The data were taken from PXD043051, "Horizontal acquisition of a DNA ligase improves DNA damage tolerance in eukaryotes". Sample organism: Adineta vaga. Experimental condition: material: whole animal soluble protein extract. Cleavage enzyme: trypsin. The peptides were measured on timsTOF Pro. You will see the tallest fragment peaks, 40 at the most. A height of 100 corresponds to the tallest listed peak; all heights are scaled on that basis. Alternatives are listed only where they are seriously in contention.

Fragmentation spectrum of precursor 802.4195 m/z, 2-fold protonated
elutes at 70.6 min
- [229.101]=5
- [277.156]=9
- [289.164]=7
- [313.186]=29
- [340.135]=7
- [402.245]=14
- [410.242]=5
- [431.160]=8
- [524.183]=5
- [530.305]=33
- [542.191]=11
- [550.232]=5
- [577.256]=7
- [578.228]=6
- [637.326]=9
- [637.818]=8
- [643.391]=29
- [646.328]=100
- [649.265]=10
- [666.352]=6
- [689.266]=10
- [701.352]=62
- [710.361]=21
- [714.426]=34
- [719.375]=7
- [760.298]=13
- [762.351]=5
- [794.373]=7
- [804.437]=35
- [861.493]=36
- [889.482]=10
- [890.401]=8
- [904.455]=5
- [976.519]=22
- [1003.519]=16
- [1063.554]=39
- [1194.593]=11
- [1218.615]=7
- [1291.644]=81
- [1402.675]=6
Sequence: ALQPMSDFALQLNR
Match confidence: firm
PTMs: none
Chemical formula: C70H114N20O21S
Bonds covered: 11 of 13
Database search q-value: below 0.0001
Residues the ladder does not order: A1-L2, N13-R14
Ion assignments:
y2: 289.164
y3: 402.245
y4: 530.305
y5: 643.391
y6: 714.426
y7: 861.493
y8: 976.519
y9: 1063.554
y10: 1194.593
y11: 1291.644
y11 2+: 646.328
y12 2+: 710.361
b3: 313.186
b4: 410.242
b8: 890.401
y11-H2O 2+: 637.326
y11-NH3 2+: 637.818
y12-NH3: 1402.675
y12-H2O 2+: 701.352
PM internal: 229.101
PMSD internal: 431.160
PMSDF internal: 578.228
PMSDFA internal: 649.265